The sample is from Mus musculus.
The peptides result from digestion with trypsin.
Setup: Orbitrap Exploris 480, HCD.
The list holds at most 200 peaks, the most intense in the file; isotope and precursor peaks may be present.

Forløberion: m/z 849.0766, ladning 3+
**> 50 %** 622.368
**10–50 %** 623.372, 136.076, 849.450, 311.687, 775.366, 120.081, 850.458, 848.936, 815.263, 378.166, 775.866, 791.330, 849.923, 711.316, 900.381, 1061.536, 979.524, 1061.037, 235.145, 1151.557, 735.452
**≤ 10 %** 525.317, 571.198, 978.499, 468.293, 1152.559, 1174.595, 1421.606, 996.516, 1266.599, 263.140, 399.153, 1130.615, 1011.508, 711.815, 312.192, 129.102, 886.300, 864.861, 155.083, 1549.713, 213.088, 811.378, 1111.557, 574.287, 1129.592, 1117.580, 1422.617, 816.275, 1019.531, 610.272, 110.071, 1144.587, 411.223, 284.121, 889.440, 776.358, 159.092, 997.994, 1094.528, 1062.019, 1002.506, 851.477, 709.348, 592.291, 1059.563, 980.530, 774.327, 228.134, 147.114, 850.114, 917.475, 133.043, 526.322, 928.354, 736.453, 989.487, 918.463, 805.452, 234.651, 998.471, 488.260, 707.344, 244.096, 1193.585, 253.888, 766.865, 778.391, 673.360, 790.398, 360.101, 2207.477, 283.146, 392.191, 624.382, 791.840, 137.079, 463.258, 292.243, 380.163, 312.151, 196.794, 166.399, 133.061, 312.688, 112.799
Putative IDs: {"YVDLTVSFAPDADGDEDLPGPPVR": "99%"}
Elemental formula: C113H169N27O40
Matched intensity: 50%
Protein: Ubiquitin-like modifier-activating enzyme 6 (Uba6, Q8C7R4)
Protein's organism: Mus musculus
Neutral mass: 2544.208 Da
Peak identities:
120.081 → Imm-F
136.076 → Imm-Y
137.079 → Imm-Y+i
155.083 → int PG
213.088 → int PD
234.651 → y4^2
235.145 → a2
263.140 → b2
311.687 → y6^2
312.192 → y6^2+i
360.101 → int DED
378.166 → b3
399.153 → int PDAD
468.293 → y4
525.317 → y5
526.322 → y5+i
571.198 → int PDADGD
574.287 → b5-H2O
592.291 → b5
622.368 → y6
623.372 → y6+i
673.360 → b6-H2O
735.452 → y7
736.453 → y7+i
775.366 → y15^2
775.866 → y15^2+i
778.391 → b7
978.499 → b9-H2O
979.524 → y9
980.530 → y9+i
996.516 → b9
1151.557 → y11
1152.559 → y11+i
1266.599 → y12
1549.713 → y15